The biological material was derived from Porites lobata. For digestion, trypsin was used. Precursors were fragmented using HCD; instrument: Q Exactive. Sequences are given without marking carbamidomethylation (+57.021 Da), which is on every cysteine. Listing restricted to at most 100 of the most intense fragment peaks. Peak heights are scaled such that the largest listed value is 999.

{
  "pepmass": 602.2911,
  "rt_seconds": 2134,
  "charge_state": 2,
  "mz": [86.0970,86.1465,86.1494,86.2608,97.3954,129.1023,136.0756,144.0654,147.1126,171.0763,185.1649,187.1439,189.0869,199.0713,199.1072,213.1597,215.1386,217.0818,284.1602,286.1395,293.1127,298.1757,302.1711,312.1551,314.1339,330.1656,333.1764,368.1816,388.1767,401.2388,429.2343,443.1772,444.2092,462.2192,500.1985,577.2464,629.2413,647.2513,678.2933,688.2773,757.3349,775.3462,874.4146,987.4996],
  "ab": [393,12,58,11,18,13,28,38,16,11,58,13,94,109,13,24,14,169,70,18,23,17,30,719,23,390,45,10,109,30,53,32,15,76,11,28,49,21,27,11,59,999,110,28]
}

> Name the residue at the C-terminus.
K, lysine.

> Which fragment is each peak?
y1 at 147.1126, y3 at 333.1764, y4 at 462.2192, y5 at 577.2464, y6 at 678.2933, y7 at 775.3462, y7(2+) at 388.1767, y8 at 874.4146, y9 at 987.4996, b2 at 217.0818, b3 at 330.1656, b4 at 429.2343, y1-18 at 129.1023, y4-18 at 444.2092, y7-18 at 757.3349, b2-18 at 199.0713, b3-18 at 312.1551, a2 at 189.0869, a3 at 302.1711, a4 at 401.2388, int LV-28 at 185.1649, int TL-28 at 187.1439, int PT at 199.1072, int LV at 213.1597, int TL at 215.1386, int VPT at 298.1757, int PTD at 314.1339, int PTDE at 443.1772, int PTDEG at 500.1985, int PTDEGE at 629.2413, imm(L/I) at 86.0970

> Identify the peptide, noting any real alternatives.
  DTLVPTDEGEK	99%

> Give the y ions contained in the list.
y1, y3, y4, y5, y6, y7, y8 and y9.

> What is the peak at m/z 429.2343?
Peak m/z 429.2343 -> b4: the first 4 residues (DTLV), charge 1+.